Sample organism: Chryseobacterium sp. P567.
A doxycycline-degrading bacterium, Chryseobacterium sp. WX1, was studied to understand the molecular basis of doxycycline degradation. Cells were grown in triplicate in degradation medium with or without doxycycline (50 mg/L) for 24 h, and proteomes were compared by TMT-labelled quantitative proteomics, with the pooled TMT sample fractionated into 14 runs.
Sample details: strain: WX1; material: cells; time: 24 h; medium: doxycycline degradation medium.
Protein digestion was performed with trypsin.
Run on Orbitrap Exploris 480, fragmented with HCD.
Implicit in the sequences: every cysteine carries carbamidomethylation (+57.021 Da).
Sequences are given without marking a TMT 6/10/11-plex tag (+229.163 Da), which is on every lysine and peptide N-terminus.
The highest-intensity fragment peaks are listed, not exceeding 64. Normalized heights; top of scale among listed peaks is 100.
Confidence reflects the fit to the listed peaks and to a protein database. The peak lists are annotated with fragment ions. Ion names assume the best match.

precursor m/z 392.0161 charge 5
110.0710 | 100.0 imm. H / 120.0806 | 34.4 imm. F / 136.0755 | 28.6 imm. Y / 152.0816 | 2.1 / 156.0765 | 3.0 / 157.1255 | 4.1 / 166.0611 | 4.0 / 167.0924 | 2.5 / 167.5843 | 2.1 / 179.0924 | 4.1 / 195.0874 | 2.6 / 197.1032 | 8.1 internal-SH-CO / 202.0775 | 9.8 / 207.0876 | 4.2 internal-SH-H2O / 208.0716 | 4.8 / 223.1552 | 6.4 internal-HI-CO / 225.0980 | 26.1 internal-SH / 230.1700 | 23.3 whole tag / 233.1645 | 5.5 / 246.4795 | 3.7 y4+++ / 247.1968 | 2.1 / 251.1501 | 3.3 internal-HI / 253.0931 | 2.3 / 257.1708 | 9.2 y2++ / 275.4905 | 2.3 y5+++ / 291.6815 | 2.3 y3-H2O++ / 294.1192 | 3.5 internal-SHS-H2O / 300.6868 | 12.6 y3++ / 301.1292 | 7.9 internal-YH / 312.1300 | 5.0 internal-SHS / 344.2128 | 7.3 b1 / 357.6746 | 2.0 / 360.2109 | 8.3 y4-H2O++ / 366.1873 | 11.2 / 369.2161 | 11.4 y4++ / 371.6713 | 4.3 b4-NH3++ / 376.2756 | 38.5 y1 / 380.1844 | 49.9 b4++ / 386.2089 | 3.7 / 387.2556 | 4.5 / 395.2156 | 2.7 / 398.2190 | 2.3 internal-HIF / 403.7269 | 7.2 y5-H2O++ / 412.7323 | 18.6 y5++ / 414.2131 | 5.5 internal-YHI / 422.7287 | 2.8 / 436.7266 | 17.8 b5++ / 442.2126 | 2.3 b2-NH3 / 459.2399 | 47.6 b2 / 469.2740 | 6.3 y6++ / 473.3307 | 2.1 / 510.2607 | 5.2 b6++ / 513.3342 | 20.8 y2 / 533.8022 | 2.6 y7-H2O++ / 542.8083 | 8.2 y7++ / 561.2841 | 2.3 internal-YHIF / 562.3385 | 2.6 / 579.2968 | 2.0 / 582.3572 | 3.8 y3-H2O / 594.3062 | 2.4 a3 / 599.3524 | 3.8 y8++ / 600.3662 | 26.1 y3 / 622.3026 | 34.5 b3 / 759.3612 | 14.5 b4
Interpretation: NDYHIFLSHSHK - 0.99
Modifications: only the fixed ones; Molecular formula: C84[13C]8H136N22[15N]2O23; Calculated mass: 1955.0419 Da; Intensity explained: 88%; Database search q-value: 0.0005; Protein match: TIR domain-containing protein (SAMN05421785_101666, A0A1N7KQP3); Position in protein: 60-71